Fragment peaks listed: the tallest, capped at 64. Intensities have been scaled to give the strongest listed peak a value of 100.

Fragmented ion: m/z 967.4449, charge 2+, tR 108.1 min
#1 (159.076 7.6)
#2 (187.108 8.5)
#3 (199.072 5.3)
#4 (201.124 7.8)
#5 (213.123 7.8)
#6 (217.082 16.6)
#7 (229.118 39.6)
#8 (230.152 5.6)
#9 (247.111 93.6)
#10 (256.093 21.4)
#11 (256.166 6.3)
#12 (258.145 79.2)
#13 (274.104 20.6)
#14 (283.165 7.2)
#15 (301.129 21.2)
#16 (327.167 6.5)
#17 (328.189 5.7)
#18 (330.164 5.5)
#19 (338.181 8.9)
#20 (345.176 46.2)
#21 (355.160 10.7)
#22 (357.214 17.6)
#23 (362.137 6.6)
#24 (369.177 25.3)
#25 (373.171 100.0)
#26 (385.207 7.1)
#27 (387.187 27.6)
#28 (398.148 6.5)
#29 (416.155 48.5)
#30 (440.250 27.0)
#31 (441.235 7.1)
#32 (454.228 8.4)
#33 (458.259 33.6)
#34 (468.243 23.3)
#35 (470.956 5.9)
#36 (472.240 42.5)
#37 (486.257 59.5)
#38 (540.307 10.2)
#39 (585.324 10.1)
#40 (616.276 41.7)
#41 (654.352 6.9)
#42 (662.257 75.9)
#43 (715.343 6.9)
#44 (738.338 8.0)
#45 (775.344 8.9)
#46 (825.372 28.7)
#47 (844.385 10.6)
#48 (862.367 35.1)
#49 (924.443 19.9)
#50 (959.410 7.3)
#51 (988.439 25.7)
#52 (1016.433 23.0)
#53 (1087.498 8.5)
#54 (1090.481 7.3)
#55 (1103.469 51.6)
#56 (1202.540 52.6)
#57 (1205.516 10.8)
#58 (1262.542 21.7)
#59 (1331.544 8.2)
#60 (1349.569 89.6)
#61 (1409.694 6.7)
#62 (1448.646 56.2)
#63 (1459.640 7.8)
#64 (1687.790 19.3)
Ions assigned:
247.111 y2 +PM
362.137 y3 +D
662.257 y5 +HY
775.344 y6 +I
862.367 y7 +S
1090.481 y9 +EV
1205.516 y10 +D
1262.542 y11 +G
1349.569 y12 +S
1448.646 y13 +V
229.118 b2 +ID
330.164 b3 +T
387.187 b4 +G
486.257 b5 +V
585.324 b6 +V
1409.694 b14
1687.790 b16 +YD
844.385 b16++
1331.544 y12-H2O
369.177 b4-H2O
468.243 b5-H2O
654.352 b7-H2O
201.124 a2
458.259 a5
159.076 internal TG
187.108 internal VS
199.072 internal DT-H2O
217.082 internal DT
256.093 internal DTG-H2O
256.166 internal GVV
258.145 internal TGV
274.104 internal DTG
301.129 internal HY
338.181 internal SIH
357.214 internal TGVV
373.171 internal DTGV
416.155 internal HYD
Suggested sequence: IDTGVVSGDEVSIHYDPM (prob. 0.99)
PTMs: none
Monoisotopic mass: 1932.8775 Da
Source protein: Methylcrotonoyl-CoA carboxylase subunit alpha, mitochondrial (mccc-1, O45430)
Taxon: Caenorhabditis elegans
Measured neutral mass: 1932.875 Da
Peptide ends: one end was not made by the enzyme
Stretches of unproven order: I1-D2, E10-V11, P17-M18

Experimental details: The sample analysed here came from Caenorhabditis elegans. The sample: material: whole animals, neuronal proteins labelled by TurboID; genotype: pkc-1(nj3) loss of function; pan-neuronal TurboID; time: young adult; extract: streptavidin-enriched proteins, total peptides. Proteolytic enzyme: trypsin. Instrument: Q Exactive HF (fragmentation by HCD).